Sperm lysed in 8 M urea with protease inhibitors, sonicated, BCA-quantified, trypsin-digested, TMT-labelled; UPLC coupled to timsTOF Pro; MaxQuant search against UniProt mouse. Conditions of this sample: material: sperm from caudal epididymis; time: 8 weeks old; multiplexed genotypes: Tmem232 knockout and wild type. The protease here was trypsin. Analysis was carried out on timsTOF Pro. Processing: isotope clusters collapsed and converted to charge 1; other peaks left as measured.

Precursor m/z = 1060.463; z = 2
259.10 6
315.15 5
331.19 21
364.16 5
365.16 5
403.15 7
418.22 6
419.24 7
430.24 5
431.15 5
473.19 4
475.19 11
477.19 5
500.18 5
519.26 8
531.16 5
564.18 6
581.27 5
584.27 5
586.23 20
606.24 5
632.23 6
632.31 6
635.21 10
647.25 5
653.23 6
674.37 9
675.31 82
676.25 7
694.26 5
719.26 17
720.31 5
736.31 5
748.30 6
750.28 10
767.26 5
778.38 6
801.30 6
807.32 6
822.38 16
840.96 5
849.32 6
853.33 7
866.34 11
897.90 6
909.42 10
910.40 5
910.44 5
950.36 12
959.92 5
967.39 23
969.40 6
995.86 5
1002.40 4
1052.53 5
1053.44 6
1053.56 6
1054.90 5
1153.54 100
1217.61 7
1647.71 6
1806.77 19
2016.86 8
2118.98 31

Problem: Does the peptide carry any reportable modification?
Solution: Yes. To be listed: carbamidomethylation on C4 and carbamidomethylation on C14.

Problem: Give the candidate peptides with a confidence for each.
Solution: {"NSIC[Carbamidomethyl]EDFTPFSFPC[Carbamidomethyl]SPSK": "very strong, 99%"}

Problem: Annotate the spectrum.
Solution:
- 331.19: y3
- 418.22: y4
- 475.19: b4
- 586.23: b5-H2O
- 675.31: y6
- 719.26: b6
- 736.31: internal PFSFPC[Carbamidomethyl]
- 822.38: y7
- 849.32: b7-NH3
- 866.34: b7
- 909.42: y8
- 950.36: b8-NH3
- 959.92: y16^2+
- 967.39: b8
- 1153.54: y10

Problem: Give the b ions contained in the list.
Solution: b4, b6, b7 and b8.

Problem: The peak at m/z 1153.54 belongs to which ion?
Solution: That peak, m/z 1153.54, is y10: the last 10 residues (PFSFPCSPSK), charge 1+.

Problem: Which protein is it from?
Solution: Disintegrin and metalloproteinase domain-containing protein 1b (Adam1b, Q8R534), residues 622 to 639.